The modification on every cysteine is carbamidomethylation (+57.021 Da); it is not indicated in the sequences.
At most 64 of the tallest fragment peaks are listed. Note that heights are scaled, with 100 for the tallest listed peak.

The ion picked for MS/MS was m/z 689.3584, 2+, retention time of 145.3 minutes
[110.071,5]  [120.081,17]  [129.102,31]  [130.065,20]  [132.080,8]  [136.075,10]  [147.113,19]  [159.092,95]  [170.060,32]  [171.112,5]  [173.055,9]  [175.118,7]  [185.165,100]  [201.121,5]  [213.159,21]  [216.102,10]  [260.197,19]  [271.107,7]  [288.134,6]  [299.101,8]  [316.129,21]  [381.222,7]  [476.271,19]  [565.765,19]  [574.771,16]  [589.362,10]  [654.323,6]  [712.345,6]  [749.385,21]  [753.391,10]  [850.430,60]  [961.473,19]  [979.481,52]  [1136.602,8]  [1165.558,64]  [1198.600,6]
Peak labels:
m/z 129.10: y1-H2O
m/z 147.11: y1
m/z 159.09: immonium W
m/z 185.17: a2
m/z 201.12: int(LS)
m/z 213.16: b2
m/z 260.20: y2
m/z 288.13: int(WE-CO)
m/z 316.13: int(WE)
m/z 476.27: y4
m/z 574.77: y9-NH3(2+)
m/z 749.39: y6
m/z 850.43: y7
m/z 961.47: y8-H2O
m/z 979.48: y8
m/z 1165.56: y9
Possible peptides:
* LVWETCLSELK: 0.99
Modified residues: only the fixed ones | Monoisotopic mass: 1376.7010 Da | Precursor mass error: +0.9 ppm | Matched intensity: 73% | Bonds covered: 7 of 10 | Observed mass: 1376.702 Da

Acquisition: Proteins were digested with trypsin. MS used: Q Exactive.